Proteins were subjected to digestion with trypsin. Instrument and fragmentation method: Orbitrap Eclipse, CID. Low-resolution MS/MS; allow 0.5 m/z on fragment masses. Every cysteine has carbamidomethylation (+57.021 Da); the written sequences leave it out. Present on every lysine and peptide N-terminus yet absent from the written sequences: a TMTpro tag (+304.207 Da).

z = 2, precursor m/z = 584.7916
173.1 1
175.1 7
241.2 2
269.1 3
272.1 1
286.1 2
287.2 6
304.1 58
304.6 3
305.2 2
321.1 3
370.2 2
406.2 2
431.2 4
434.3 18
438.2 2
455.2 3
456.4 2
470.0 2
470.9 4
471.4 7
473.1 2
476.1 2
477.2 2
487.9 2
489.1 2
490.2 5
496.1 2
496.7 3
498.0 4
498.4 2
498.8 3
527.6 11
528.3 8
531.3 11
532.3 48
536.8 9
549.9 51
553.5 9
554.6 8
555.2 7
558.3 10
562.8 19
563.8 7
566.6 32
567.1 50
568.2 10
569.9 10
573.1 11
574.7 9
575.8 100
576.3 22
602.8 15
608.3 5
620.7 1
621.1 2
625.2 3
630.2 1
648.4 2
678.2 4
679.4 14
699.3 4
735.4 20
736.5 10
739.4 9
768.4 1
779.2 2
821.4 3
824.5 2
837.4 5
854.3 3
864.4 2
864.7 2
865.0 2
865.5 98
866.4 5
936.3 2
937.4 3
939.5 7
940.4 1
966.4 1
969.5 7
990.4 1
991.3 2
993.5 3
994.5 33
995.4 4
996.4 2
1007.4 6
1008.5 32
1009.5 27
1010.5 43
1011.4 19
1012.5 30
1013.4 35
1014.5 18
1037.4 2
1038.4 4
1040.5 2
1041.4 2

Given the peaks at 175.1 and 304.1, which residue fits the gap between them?
gap=129.0; residue=glutamate (E); residue mass=129.0

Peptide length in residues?
Number of residues: 8.

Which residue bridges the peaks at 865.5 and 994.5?
The gap comes to 129.0. The residue that fits is glutamate (E), residue mass 129.0.

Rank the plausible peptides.
1. ESSAGEER (confidence 0.99)

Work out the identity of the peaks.
175.1 y1 | 304.1 y2 | 490.2 y4 | 648.4 y6 | 735.4 y7 | 434.3 b1 | 608.3 b3 | 679.4 b4 | 865.5 b6 | 994.5 b7 | 287.2 y2-NH3 | 406.2 a1 | 837.4 a6 | 575.8 prec-H2O^2+ | 736.5 y7 13C | 866.4 b6 13C | 995.4 b7 13C

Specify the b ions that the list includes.
b1, b3, b4, b6 and b7.